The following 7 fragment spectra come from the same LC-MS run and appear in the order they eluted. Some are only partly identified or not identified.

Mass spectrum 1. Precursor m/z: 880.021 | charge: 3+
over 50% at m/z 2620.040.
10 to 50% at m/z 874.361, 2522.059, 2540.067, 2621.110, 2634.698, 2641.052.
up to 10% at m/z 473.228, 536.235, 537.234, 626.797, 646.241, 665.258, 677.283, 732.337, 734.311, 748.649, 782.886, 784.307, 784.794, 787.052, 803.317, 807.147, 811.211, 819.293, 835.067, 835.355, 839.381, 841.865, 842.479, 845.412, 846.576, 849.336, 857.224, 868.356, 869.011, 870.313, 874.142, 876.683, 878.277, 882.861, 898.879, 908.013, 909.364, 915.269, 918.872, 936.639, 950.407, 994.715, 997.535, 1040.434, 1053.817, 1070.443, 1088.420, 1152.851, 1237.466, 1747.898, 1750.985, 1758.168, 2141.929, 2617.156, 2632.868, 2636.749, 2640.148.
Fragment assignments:
536.24: y(9)^2+
646.24: b(11)-H2O^2+
784.31: b(13)^2+
841.87: y(14)^2+
845.41: y(8)-H3PO4
874.36: precursor-NH3^3+
1237.47: b(21)-H2O^2+
2141.93: y(18)
ID: ETS(ph)VSKEDTDHEEKAS(ph)NEDVTK, 15%; alternatively ETSVS(ph)KEDTDHEEKAS(ph)NEDVTK, 10%; alternatively ET(ph)SVSKEDTDHEEKAS(ph)NEDVTK, 10%; alternatively ETS(ph)VSKEDTDHEEKASNEDVT(ph)K, 5%

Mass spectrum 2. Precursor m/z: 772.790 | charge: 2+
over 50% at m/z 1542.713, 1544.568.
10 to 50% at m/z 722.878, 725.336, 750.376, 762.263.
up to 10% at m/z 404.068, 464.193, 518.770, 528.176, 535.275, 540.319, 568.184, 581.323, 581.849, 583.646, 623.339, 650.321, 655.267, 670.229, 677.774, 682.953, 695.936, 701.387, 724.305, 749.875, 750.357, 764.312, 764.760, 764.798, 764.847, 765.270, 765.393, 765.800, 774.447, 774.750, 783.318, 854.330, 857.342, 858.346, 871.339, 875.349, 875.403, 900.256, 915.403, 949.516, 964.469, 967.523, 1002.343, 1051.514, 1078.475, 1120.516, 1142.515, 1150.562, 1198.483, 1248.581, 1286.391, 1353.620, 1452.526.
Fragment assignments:
655.27: y(10)-H2O^2+
670.23: b(6)
762.26: y(5)
783.32: b(7)
857.34: y(6)-H2O
858.35: y(6)-H2O isotope
875.35: y(6)
1198.48: y(9)
1544.57: precursor
ID: C(cam)GEEGHLSPY(ph)C(cam)R, 60%; alternatively C(cam)GEEGHLS(ph)PYC(cam)R, 30%
Protein's organism: Homo sapiens

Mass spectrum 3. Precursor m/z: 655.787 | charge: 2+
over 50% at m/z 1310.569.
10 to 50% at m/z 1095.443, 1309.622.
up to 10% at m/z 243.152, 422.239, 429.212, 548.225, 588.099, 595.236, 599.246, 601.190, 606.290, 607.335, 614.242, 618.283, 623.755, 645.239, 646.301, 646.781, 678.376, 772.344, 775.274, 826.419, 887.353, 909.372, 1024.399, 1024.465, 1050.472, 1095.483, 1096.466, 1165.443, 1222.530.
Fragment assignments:
548.23: y(8)^2+
645.24: b(5)
646.78: precursor-H2O^2+
887.35: b(7)
909.37: y(6)
1024.40: y(7)
1095.44: y(8)
1310.57: precursor
ID: SKADY(ph)ELYNK, 90%
Modifications: phosphorylation on Y5
Protein's organism: Homo sapiens
Order taken from the database: S1-K2, E6-L7, Y8-K10

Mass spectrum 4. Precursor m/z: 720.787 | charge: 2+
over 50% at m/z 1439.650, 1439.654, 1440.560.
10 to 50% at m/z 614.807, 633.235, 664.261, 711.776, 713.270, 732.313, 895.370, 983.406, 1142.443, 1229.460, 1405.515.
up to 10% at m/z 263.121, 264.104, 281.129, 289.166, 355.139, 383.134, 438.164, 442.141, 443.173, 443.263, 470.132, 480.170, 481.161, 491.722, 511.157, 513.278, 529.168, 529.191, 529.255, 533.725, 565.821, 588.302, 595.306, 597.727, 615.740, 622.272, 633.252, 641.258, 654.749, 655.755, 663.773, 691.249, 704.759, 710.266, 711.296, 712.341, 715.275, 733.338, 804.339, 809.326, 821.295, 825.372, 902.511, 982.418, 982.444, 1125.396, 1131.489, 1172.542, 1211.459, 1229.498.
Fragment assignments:
281.13: b(3)-H2O
289.17: y(2)
442.14: b(4)-NH3
529.17: b(5)-NH3
633.24: y(4)
654.75: y(10)-H2O^2+
663.77: y(10)^2+
691.25: b(6)-H2O
711.78: precursor-H2O^2+
715.28: y(5)-NH3
732.31: y(5)
895.37: y(6)
982.42: y(7)
1125.40: y(8)-NH3
1142.44: y(8)
1211.46: y(9)-H2O
1229.46: y(9)
ID: NPSC(cam)SYVY(ph)TNR, 90%; alternatively NPSC(cam)SYVYT(ph)NR, 5%
Modifications: carbamidomethylation on C4 and phosphorylation on Y8
Protein's organism: Homo sapiens
Order taken from the database: Y8-T9, N10-R11

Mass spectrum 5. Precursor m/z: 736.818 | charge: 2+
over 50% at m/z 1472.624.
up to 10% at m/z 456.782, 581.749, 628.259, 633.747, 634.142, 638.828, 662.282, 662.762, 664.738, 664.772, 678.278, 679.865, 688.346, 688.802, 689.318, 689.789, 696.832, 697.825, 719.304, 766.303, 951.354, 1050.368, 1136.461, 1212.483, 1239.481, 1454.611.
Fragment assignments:
628.26: y(10)-H2O^2+
689.32: y(6)-H2O
766.30: b(7)
1136.46: y(9)
1239.48: b(11)
1472.62: precursor
ID: AGAHSVY(ph)AC(cam)ELSK, 70%; alternatively AGAHS(ph)VYAC(cam)ELSK, 15%
Protein's organism: Homo sapiens

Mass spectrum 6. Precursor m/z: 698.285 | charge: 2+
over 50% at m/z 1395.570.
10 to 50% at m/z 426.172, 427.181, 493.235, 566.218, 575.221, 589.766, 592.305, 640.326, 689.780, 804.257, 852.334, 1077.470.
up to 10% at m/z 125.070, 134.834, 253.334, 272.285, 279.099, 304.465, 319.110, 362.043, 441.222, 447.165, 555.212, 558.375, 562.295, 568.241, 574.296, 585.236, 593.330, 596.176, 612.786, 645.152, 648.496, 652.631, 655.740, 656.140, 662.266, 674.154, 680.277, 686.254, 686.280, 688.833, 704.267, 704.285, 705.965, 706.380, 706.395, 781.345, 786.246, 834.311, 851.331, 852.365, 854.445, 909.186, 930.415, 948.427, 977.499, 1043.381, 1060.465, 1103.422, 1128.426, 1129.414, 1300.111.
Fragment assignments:
319.11: b(3)
493.24: y(5)
574.30: y(6)-H2O
585.24: EY(ph)LV internal
589.77: y(10)^2+
592.31: y(6)
689.78: precursor-NH3^2+
786.25: b(6)-H2O
804.26: b(6)
930.42: y(8)-H2O
948.43: y(8)
1077.47: y(9)
1395.57: precursor
ID: C(cam)GTEY(ph)LVSSSGR, 90%
Modifications: carbamidomethylation on C1 and phosphorylation on Y5
Order taken from the database: C1-G2, Y5-L6, S8-R12

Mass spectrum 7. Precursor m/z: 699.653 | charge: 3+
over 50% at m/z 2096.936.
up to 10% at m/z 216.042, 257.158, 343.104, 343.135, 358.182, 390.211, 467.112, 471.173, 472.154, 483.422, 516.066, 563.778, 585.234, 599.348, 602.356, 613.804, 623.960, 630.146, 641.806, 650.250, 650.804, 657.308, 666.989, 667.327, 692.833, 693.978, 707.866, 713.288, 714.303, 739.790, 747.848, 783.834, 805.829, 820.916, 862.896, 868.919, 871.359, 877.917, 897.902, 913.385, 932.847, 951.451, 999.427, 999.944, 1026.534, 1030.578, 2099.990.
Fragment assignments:
216.04: imm. Y(ph)
343.10: b(2)
472.15: b(3)
563.78: b(9)^2+
585.23: b(4)
602.36: y(5)
613.80: y(10)^2+
641.81: b(11)-H3PO4^2+
657.31: y(11)^2+
666.99: precursor-H3PO4^3+
667.33: precursor-H3PO4^3+ isotope
692.83: y(12)^2+
693.98: precursor-NH3^3+
707.87: y(13)-H3PO4^2+
713.29: b(5)
739.79: b(12)-NH3^2+
747.85: y(13)-H2O^2+
862.90: b(15)-H3PO4^2+
868.92: y(15)-H2O^2+
871.36: b(7)
877.92: y(15)^2+
999.43: y(16)^2+
2096.94: precursor
ID: VY(ph)ELQASRVS(ph)SDVIDQK, 50%; alternatively VY(ph)ELQASRVSS(ph)DVIDQK, 45%
Protein's organism: Homo sapiens

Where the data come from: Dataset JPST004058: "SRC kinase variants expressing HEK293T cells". Organism(s): Homo sapiens. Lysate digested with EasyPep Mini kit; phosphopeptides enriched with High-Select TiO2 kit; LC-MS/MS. Sample conditions: strain: HEK293T; material: cell lysate; extract: TiO2 phosphopeptide enrichment. Proteins were cut into peptides with trypsin.